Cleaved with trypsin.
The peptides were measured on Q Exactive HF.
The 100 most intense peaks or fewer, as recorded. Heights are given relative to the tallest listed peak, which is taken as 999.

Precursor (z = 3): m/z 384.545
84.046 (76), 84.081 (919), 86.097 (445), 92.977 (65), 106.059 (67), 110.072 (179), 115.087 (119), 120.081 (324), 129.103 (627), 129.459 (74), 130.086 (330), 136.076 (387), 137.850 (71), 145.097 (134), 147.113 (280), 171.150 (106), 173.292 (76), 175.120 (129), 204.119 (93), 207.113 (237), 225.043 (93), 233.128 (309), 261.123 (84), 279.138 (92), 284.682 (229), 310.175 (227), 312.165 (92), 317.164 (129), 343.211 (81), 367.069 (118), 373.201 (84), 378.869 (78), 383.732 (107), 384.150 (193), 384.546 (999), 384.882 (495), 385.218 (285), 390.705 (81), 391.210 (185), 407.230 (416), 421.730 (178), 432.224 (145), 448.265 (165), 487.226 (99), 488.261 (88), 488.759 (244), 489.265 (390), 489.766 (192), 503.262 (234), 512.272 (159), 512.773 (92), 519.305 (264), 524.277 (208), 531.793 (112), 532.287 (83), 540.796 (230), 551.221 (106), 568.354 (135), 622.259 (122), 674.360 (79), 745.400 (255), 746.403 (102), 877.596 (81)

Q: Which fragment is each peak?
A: 84.046 imm. E-18, 84.081 imm. K-17, 129.103 y1-18, 130.086 y1-17, 136.076 imm. Y, 147.113 y1, 204.119 y3^2+, 207.113 a2, 310.175 y2, 317.164 y5^2+, 373.201 b6^2+, 378.869 precursor-17^3+, 384.546 precursor^3+, 384.882 precursor^3+ isotope, 385.218 precursor^3+ 2nd isotope, 391.210 b3, 407.230 y3, 421.730 b7^2+, 448.265 internal-YRK, 503.262 b8^2+, 519.305 b4, 531.793 y8-18^2+, 532.287 y8-17^2+, 540.796 y8^2+, 745.400 b6, 746.403 b6 isotope

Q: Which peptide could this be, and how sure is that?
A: AYRKPEPYK (prob. 99%)

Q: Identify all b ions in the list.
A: b3, b4, b6, b7 and b8.